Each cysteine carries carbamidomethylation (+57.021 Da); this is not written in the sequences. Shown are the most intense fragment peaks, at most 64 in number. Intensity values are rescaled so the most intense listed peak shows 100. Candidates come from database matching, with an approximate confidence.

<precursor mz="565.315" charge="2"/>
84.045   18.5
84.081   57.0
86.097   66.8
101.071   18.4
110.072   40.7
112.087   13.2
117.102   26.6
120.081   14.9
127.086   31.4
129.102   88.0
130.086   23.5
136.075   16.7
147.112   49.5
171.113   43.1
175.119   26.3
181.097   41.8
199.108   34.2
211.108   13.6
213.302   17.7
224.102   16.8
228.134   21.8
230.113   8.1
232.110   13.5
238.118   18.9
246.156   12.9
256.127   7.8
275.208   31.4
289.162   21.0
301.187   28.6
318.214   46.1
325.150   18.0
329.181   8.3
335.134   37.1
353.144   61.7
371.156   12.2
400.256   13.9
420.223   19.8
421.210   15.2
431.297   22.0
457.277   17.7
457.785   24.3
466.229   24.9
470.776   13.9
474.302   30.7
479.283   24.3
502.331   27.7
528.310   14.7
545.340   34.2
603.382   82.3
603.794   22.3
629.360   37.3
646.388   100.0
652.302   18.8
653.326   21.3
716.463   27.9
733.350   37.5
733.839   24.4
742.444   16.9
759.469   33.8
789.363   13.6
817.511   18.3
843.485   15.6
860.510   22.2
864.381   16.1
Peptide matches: {"DGPTLTAGVK(carb)K": "85%"}
Chemical formula: C48H84N14O17
Monoisotopic mass: 1128.6139 Da
Explained intensity: 50%
Cleavages seen: 8 of 10
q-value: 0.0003
Precursor neutral mass: 1128.615 Da
Ion assignments:
m/z 84.08: imm. K-NH3
m/z 86.10: imm. L/I
m/z 129.10: y1-H2O
m/z 130.09: y1-NH3
m/z 147.11: y1
m/z 228.13: internal-AGV
m/z 230.11: internal-TAG
m/z 238.12: internal-GPT-H2O
m/z 256.13: internal-GPT
m/z 301.19: y2-NH3
m/z 318.21: y2
m/z 329.18: internal-TAGV
m/z 353.14: b4-H2O
m/z 371.16: b4
m/z 400.26: y3-NH3
m/z 457.28: y4-NH3
m/z 466.23: b5-H2O
m/z 470.78: y9-NH3 2+
m/z 474.30: y4
m/z 479.28: y9 2+
m/z 528.31: y5-NH3
m/z 545.34: y5
m/z 629.36: y6-NH3
m/z 646.39: y6
m/z 742.44: y7-NH3
m/z 759.47: y7
m/z 843.49: y8-NH3
m/z 860.51: y8

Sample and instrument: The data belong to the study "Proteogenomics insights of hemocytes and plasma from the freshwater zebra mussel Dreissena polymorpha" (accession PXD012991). Derived from Dreissena polymorpha. The digest was prepared with trypsin. The instrument in this experiment was Q Exactive.